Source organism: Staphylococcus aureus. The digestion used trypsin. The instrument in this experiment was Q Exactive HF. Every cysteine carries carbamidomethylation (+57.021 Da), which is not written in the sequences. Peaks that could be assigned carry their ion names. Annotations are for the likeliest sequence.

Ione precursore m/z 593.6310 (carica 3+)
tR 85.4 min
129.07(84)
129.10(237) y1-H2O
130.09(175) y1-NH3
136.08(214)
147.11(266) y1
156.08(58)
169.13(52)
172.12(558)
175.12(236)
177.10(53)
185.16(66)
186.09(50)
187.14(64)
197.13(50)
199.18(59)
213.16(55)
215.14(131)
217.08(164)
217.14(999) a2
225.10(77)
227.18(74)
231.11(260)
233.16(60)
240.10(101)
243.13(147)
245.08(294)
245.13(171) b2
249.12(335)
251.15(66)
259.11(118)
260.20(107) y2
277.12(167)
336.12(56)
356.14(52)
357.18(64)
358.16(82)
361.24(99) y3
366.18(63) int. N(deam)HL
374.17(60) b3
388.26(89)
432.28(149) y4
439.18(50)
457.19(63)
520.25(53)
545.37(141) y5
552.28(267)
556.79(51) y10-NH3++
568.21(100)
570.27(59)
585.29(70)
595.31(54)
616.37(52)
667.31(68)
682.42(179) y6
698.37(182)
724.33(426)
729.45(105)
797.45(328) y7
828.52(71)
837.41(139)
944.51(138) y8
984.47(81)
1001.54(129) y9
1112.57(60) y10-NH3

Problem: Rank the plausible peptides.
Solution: MLEFEQGFN(deam)HLATLK
Match probability: 99%

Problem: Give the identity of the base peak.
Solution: m/z 217.14 is identified as a2, representing the first 2 residues (ML), charge 1+, minus CO.

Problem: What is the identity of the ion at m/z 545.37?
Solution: The identity of the m/z 545.37 peak is y5: the last 5 residues (LATLK), charge 1+.

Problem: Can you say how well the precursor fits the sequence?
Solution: m/z (calc) = 593.6309; error = +0.1 ppm.

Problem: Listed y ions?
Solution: y1, y2, y3, y4, y5, y6, y7, y8 and y9.